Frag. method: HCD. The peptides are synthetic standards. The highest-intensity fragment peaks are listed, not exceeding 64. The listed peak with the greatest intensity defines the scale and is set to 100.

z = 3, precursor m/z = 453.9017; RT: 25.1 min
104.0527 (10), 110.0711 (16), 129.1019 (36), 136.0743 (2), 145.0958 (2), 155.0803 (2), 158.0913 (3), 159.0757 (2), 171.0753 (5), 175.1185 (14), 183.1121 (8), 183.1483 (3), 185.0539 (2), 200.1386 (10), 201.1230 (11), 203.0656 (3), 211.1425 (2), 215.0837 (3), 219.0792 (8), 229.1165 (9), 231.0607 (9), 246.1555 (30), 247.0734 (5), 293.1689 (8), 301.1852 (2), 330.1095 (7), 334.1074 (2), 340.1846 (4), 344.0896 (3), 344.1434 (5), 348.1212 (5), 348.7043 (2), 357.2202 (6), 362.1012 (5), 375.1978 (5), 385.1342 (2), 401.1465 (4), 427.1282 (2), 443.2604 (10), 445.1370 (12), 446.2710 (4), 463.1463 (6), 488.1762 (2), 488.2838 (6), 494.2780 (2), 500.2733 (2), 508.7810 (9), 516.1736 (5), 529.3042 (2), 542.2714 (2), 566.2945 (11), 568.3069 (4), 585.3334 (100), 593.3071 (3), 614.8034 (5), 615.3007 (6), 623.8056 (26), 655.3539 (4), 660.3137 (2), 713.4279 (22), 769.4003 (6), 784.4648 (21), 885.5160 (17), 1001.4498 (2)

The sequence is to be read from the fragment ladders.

Neutral precursor mass: 1358.683 Da, from m/z 453.9017 at charge 3+.

The y series is read from the C-terminus and starts from water plus a proton (19.018):
y1 175.1185: +156.1007 = R
y2 246.1555: +71.0370 = A
y3 375.1978: +129.0423 = E
y4 488.2838: +113.0860 = L/I
y5 585.3334: +97.0496 = P
y6 713.4279: +128.0945 = K
y7 784.4648: +71.0369 = A
y8 885.5160: +101.0512 = T
Step from the last y ion to MH+: 474.17 = a gap, left open

b series, N-terminal end first, starting from the mass of a proton (1.007):
b2 229.1165: +228.1092 = possibly D + L/I, or E + V, or M + P
b3 344.1434: +115.0269 = D

Across the two ladders, b 344.1434 to the complement of y 885.5160: 131.04 = M

What the steps support is <gap 228.1092>DMTAKPLEAR; they leave the rest open. I and L are not distinguished.

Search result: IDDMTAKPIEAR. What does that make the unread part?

228.1092: ID, 228.111 by calculation
The peptide's calculated mass is 1358.686 Da.

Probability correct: 0.99
Fragment assignments:
immonium M	104.05
y1-NH3	158.09
y1	175.12
int. PI-CO	183.15
int. AK	200.14
a2	201.12
int. DD-CO	203.07
int. PI	211.14
int. DM-CO	219.08
b2	229.12
int. DD	231.06
y2	246.16
int. DM	247.07
y5(2+)	293.17
int. TAK	301.19
int. DMT-H2O	330.11
int. PIE	340.18
b3	344.14
int. DMT	348.12
y6-NH3(2+)	348.70
y6(2+)	357.22
int. DDM	362.10
y3	375.20
y8(2+)	443.26
int. DDMT	463.15
y4	488.28
y9(2+)	508.78
y10(2+)	566.29
y5-NH3	568.31
y5	585.33
y11-H2O(2+)	614.80
y11-NH3(2+)	615.30
y11(2+)	623.81
y6	713.43
y7	784.46
y8	885.52